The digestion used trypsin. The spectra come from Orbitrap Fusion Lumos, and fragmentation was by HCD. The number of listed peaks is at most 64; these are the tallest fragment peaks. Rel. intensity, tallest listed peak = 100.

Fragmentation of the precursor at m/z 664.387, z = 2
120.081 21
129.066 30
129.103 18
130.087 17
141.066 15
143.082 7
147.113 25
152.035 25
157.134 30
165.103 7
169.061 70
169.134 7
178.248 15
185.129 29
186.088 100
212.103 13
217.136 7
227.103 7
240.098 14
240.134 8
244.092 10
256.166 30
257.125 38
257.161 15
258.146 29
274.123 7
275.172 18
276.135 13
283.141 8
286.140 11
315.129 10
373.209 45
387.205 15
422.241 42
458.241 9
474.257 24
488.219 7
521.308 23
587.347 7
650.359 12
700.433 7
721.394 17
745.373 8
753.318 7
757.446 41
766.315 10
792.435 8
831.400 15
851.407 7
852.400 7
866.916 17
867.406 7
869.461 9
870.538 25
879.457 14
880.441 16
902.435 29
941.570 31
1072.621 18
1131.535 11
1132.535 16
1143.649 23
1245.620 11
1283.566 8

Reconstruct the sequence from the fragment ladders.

The precursor is at m/z 664.387, its charge is 2+, and its neutral mass is 1326.759 Da.

We read the y series from the C-terminus, starting from water plus a proton (19.018):
y1 147.113: +128.095 = K
y3 373.209: +226.096 = a gap (could be E + P, in either order)
y4 474.257: +101.048 = T
y5 587.347: +113.090 = L/I
y6 700.433: +113.086 = L/I
y7 757.446: +57.013 = G
y8 870.538: +113.092 = L/I
y9 941.570: +71.032 = A
y10 1072.621: +131.051 = M
y11 1143.649: +71.028 = A
Difference between MH+ and the last y ion: 184.12 = a gap (could be A + L/I, in either order)

Here is the b series, read from the N-terminus and starting from a proton (1.007):
b2 185.129: +184.122 = a gap (could be A + L/I, in either order)
b3 256.166: +71.037 = A
b4 387.205: +131.039 = M
b5 458.241: +71.036 = A

Sequence with mass gaps: <184.122>AMALGLLT<226.096>K. Mass does not tell L from I, so L stands for either.

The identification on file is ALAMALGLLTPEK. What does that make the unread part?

- AL: calculated 184.121, observed 184.122
- PE: calculated 226.095, observed 226.096
Total: 1326.758 Da calculated, 1326.759 Da from the precursor.

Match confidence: 99%
Fragment matches: {"147.113": "y1 +K", "373.209": "y3 +PE", "474.257": "y4 +T", "587.347": "y5 +L", "700.433": "y6 +L", "757.446": "y7 +G", "870.538": "y8 +L", "941.570": "y9 +A", "1072.621": "y10 +M", "1143.649": "y11 +A", "185.129": "b2 +AL", "256.166": "b3 +A", "387.205": "b4 +M", "458.241": "b5 +A", "129.103": "y1-H2O", "130.087": "y1-NH3", "258.146": "y2-H2O", "157.134": "a2", "274.123": "int AMA"}